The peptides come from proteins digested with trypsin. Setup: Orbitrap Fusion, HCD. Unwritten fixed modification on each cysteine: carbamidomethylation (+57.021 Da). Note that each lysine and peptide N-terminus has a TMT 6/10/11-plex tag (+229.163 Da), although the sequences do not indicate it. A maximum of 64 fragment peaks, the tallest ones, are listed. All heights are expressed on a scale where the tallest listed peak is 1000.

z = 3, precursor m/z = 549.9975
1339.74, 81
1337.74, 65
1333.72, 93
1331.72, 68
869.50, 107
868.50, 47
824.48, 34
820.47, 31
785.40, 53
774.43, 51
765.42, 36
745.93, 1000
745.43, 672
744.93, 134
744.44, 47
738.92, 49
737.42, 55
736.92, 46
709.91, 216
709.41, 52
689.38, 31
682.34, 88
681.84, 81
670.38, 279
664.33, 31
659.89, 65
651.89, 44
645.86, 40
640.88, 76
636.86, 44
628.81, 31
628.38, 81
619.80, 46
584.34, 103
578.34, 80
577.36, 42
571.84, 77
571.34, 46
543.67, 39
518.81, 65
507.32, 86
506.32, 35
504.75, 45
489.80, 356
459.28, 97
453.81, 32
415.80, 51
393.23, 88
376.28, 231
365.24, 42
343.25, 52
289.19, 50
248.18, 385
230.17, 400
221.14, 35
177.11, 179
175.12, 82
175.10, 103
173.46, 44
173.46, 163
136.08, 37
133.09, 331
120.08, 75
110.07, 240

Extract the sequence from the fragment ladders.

Taking the precursor at m/z 549.9975 with its charge of 3+, we get a neutral mass of 1646.971 Da.

From the C-terminus, the y series, with water plus one proton (19.018) as its origin:
y1 376.28: +357.26 = K(+229.16)
y2 507.32: +131.04 = M
y3 670.38: +163.06 = Y
y4 785.40: +115.02 = D
MH+ minus the last y ion: 862.58 = residues not identified by this step

The b ladder begins at 1.007 (a proton) and is read from the N-terminus:
b1 393.23: +392.22 = Y with the terminal +229.16
b2 506.32: +113.09 = L/I

Joining the ladders at b 506.32 and y 785.40: 357.27 = K(+229.16)

The peptide in the match is YIKDYMK, at 1646.967 Da by calculation. The steps do not tell L from I, so the letters chosen there are not shown by the ladders.

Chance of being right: 0.99
Ion assignments:
376.28	y1
507.32	y2
670.38	y3
785.40	y4
571.84	y5^2
628.38	y6^2
393.23	b1
506.32	b2
489.80	b4^2
571.34	b5^2
636.86	b6^2
365.24	a1
136.08	imm. Y
230.17	whole tag